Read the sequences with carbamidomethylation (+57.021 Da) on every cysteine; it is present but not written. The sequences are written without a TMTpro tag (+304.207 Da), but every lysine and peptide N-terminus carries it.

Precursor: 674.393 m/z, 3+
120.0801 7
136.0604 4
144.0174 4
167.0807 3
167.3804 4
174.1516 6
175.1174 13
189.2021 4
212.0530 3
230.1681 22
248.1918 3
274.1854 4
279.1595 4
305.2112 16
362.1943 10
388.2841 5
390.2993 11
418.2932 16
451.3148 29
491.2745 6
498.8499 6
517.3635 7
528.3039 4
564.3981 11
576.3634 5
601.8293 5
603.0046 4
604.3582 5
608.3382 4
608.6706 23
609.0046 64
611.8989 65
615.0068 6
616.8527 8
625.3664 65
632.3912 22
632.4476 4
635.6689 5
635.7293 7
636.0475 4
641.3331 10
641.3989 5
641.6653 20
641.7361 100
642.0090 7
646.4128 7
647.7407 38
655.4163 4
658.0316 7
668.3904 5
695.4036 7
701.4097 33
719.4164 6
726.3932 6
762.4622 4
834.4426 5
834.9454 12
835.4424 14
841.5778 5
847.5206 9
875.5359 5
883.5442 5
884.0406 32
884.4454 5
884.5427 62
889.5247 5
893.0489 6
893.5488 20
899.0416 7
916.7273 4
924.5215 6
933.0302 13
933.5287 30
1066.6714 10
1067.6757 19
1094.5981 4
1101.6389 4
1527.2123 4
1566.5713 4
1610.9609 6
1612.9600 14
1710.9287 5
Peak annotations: [(451.3148, "y1 +K"), (564.3981, "y2 +L"), (498.8499, "y3^2+ +K"), (611.8989, "y5^2+ +PE"), (695.4036, "y6^2+ +S[+79.9663]"), (418.2932, "b1 +I"), (517.3635, "b2 +V"), (632.3912, "b3 +D"), (274.1854, "y2-NH3^2+"), (646.4128, "y6-H3PO4^2+"), (701.4097, "b4-H3PO4"), (390.2993, "a1"), (641.7361, "p-H3PO4^3+"), (668.3904, "p-H2O^3+"), (305.2112, "whole tag")]
Best hit: IVDS[+79.9663]PEKLK
Match confidence: 0.99
Alternative assignments: none in contention
Modified residues: phosphorylation on S4; Monoisotopic mass: 2020.1791 Da; Matched intensity: 32%; Bonds covered: 7 of 8; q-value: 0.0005; Organism: Homo sapiens; Neutral mass: 2020.157 Da

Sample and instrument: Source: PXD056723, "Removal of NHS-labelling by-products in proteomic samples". The study's record names Homo sapiens and Bos taurus. Tryptic digests labelled with TMTpro, quenched/treated with Tris, hydroxylamine or methylamine (or methanol, ammonium hydroxide for protein mix, 3 h); channels pooled and phosphopeptides enriched with magnetic Zr IMAC beads; LC-MS/MS on Orbitrap Ascend. The proteins were cleaved with trypsin. Data were collected with HCD fragmentation on Orbitrap Ascend.